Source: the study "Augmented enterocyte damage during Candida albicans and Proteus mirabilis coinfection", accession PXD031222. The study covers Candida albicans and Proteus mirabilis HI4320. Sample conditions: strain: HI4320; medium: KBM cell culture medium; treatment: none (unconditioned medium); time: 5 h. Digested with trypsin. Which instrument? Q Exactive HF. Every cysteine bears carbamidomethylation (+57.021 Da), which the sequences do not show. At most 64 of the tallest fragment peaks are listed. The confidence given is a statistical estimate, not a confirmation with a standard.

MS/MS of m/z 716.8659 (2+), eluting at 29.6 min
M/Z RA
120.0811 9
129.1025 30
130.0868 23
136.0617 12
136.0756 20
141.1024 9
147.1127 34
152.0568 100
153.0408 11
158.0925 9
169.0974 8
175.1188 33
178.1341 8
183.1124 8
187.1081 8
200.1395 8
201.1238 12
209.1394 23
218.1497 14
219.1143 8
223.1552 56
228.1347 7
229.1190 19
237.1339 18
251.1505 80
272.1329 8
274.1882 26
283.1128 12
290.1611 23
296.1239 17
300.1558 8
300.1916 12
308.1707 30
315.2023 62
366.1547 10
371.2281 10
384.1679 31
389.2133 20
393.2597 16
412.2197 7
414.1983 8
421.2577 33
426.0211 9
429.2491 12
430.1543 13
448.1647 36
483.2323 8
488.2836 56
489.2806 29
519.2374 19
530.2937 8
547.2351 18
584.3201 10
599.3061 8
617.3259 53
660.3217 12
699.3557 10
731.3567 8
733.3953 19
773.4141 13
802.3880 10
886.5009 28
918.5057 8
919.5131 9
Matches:
1. M[Oxidation]YHVIAATTNPAK: 99%
Mods: oxidation on M1
Formula: C63H101N17O19S
Calculated mass: 1431.7180 Da
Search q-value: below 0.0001
Taxon: Proteus mirabilis
Measured neutral mass: 1431.717 Da
Residues the ladder does not order: M1-H3
Interpreted peaks: y1 = 147.1127; y2 = 218.1497; y3 = 315.2023; y4 = 429.2491; y5 = 530.2937; y8 = 773.4141; y9 = 886.5009; b3 = 448.1647; b4 = 547.2351; b5 = 660.3217; b6 = 731.3567; b7 = 802.3880; y1-H2O = 129.1025; y1-NH3 = 130.0868; y2-H2O = 200.1395; y2-NH3 = 201.1238; y4-NH3 = 412.2197; b3-CH4SO = 384.1679; b3-H2O = 430.1543; b4-CH4SO = 483.2323; a2 = 283.1128; a4 = 519.2374; TTNP internal = 414.1983; HVIA internal = 421.2577; imm(Y) = 136.0756